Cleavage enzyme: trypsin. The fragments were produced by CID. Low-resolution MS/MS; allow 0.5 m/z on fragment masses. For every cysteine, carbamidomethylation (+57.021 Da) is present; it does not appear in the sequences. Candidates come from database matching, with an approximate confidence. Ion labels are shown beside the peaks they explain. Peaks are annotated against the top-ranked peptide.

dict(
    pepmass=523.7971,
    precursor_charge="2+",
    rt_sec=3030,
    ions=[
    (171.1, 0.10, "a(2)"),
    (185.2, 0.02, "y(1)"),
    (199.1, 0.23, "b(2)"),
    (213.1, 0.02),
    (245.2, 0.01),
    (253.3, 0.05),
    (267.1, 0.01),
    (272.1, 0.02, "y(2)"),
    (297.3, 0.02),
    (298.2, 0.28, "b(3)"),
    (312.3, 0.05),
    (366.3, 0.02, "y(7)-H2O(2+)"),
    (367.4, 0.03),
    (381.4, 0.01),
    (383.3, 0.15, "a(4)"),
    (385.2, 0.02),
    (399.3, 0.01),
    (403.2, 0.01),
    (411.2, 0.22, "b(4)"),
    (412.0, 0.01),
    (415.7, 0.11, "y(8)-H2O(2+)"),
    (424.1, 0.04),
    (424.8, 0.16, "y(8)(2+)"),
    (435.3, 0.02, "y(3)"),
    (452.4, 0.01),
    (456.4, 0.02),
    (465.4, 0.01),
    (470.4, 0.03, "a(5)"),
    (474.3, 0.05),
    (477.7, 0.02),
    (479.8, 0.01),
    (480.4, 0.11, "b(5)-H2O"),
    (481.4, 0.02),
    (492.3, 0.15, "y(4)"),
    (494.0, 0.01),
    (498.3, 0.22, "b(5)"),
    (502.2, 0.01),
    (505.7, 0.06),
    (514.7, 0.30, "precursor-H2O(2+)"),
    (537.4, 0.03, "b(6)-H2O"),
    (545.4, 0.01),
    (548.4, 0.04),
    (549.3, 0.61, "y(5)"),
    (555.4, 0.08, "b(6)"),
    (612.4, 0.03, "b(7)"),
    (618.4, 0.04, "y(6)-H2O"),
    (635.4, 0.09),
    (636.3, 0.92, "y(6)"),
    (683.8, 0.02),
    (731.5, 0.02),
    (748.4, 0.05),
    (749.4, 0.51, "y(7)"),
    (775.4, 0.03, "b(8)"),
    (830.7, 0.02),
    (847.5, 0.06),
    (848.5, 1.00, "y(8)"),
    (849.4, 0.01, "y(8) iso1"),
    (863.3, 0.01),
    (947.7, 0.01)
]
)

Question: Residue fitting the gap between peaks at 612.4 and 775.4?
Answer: With a residue mass of 163.1, tyrosine (Y) matches the gap of 163.0.

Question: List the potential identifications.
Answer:
#1 VVVLSGGYSR(+10), probability 99%

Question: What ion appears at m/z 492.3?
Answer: For m/z 492.3, the assignment is y(4): the last 4 residues (GYSR), charge 1+.